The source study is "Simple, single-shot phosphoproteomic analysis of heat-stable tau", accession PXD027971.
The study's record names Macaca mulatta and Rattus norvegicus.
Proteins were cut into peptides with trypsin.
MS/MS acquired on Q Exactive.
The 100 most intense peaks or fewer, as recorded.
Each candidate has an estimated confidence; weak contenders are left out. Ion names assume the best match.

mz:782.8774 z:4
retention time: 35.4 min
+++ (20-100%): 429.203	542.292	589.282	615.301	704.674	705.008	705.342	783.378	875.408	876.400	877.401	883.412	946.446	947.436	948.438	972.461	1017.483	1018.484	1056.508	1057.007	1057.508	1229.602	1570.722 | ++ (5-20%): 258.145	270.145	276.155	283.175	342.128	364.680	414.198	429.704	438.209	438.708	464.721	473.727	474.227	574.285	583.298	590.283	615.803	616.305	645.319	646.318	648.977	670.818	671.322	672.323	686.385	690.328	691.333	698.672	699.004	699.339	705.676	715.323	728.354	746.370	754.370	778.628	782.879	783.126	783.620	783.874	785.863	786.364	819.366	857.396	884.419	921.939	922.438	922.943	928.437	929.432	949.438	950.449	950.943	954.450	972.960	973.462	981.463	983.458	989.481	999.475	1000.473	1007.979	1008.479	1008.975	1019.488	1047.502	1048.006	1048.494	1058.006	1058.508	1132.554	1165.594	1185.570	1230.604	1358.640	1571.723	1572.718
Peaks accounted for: 276.155 (y2 +EK), 589.282 (y5 +PSE), 690.328 (y6 +T), 819.366 (y7 +E), 876.400 (y8 +G), 947.436 (y9 +A), 1132.554 (y11 +GK), 1229.602 (y12 +P), 615.301 (y12 2+), 1358.640 (y13 +E), 1570.722 (y15 +PD), 785.863 (y15 2+), 921.939 (y18 2+ +GSK), 972.461 (y19 2+ +T), 1007.979 (y20 2+ +A), 1056.508 (y21 2+ +P), 704.674 (y21 3+), 728.354 (y22 3+ +A), 574.285 (b6), 645.319 (b7 +A), 746.370 (b8 +T), 875.408 (b9 +E), 438.209 (b9 2+), 946.446 (b10 +A), 473.727 (b10 2+), 1017.483 (b11 +A), 1185.570 (b13 +PA), 672.323 (b15 2+ +TG), 258.145 (y2-H2O), 670.818 (y13-H2O 2+), 1047.502 (y21-H2O 2+), 364.680 (b8-H2O 2+), 857.396 (b9-H2O), 429.203 (b9-H2O 2+), 928.437 (b10-H2O), 464.721 (b10-H2O 2+), 999.475 (b11-H2O), 989.481 (a11), 782.879 (precursor 4+), 270.145 (PAT internal), 283.175 (PGK internal), 342.128 (PDE internal), 414.198 (PATGS internal), 542.292 (PATGSK internal), 429.704 (b9-H2O 2+ M+1), 438.708 (b9 2+ M+1), 474.227 (b10 2+ M+1), 590.283 (y5 M+1), 615.803 (y12 2+ M+1), 616.305 (y12 2+ M+2), 646.318 (b7 M+1), 671.322 (y13-H2O 2+ M+1), 691.333 (y6 M+1), 705.008 (y21 3+ M+1), 705.342 (y21 3+ M+2), 705.676 (y21 3+ M+3), 783.126 (precursor 4+ M+1), 783.378 (precursor 4+ M+2), 786.364 (y15 2+ M+1), 877.401 (y8 M+1), 922.438 (y18 2+ M+1), 922.943 (y18 2+ M+2), 948.438 (y9 M+1), 949.438 (y9 M+2), 950.449 (y9 M+3), 972.960 (y19 2+ M+1), 973.462 (y19 2+ M+2), 1000.473 (b11-H2O M+1), 1008.479 (y20 2+ M+1), 1008.975 (y20 2+ M+2), 1018.484 (b11 M+1), 1019.488 (b11 M+2), 1048.006 (y21-H2O 2+ M+1), 1057.007 (y21 2+ M+1), 1057.508 (y21 2+ M+2), 1058.006 (y21 2+ M+3), 1230.604 (y12 M+1), 1571.723 (y15 M+1), 1572.718 (y15 M+2)
Shortlist:
#1 KGEGTTATEAAPATGSKPDEPGKAGETPSEEK: confident
PTMs: none
Chemical formula: C129H210N36O54
Mass error: +0.4 ppm
Intensity explained: 90%
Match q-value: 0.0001
Precursor neutral mass: 3127.480 Da
Residues whose order the peaks leave open: K1-T6, S16-K17, P18-D19, G22-K23, P28-E30, E31-K32